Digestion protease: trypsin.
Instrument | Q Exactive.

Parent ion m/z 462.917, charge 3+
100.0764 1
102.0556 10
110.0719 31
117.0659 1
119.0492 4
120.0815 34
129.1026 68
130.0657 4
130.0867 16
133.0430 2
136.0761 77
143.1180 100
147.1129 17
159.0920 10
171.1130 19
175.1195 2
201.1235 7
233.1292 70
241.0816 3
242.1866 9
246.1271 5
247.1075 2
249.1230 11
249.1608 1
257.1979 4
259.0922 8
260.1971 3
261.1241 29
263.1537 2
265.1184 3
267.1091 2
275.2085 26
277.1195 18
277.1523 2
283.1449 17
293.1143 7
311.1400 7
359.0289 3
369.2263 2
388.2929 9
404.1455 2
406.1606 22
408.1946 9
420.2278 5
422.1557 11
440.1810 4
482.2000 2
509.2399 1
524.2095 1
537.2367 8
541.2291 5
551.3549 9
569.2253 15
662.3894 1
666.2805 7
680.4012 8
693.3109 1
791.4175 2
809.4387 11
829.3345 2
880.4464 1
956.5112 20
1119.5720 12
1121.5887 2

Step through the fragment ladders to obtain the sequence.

The precursor at m/z 462.917, charge 3+, has a neutral mass of 1385.729 Da.

y series, read from the C-terminus, starting from water plus a proton (19.018):
y1 147.1129: +128.0951 = K
y2 275.2085: +128.0956 = K
y3 388.2929: +113.0844 = L/I
y4 551.3549: +163.0620 = Y
y5 680.4012: +129.0463 = E
y6 809.4387: +129.0375 = E
y7 956.5112: +147.0725 = F
y8 1119.5720: +163.0608 = Y
Remaining mass between the last y ion and MH+: 267.16 = an open gap

These steps get as far as <gap 267.16>YFEEYLKK, leaving the gaps open. Read L as L or I.

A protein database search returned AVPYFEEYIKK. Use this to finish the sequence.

AVP weighs 267.158, for the gap of 267.16.
Peptide mass: 1385.723 Da (calculated).

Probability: 99%
Interpreted peaks: 102.0556 Imm-E, 120.0815 Imm-F, 129.1026 y1-H2O, 130.0867 y1-NH3, 136.0761 Imm-Y, 143.1180 a2, 147.1129 y1, 171.1130 b2, 233.1292 int(PY-CO), 241.0816 int(EE-H2O), 242.1866 int(IK), 249.1230 int(FE-CO), 257.1979 y2-H2O, 259.0922 int(EE), 261.1241 int(PY), 265.1184 int(EY-CO), 275.2085 y2, 277.1195 int(FE), 283.1449 int(YF-CO), 293.1143 int(EY), 311.1400 int(YF), 388.2929 y3, 404.1455 int(EEY-H2O), 406.1606 int(FEE), 408.1946 int(PYF), 422.1557 int(EEY), 440.1810 int(YFE), 537.2367 int(PYFE), 551.3549 y4, 569.2253 int(YFEE), 662.3894 y5-H2O, 666.2805 int(PYFEE), 680.4012 y5, 809.4387 y6, 956.5112 y7, 1119.5720 y8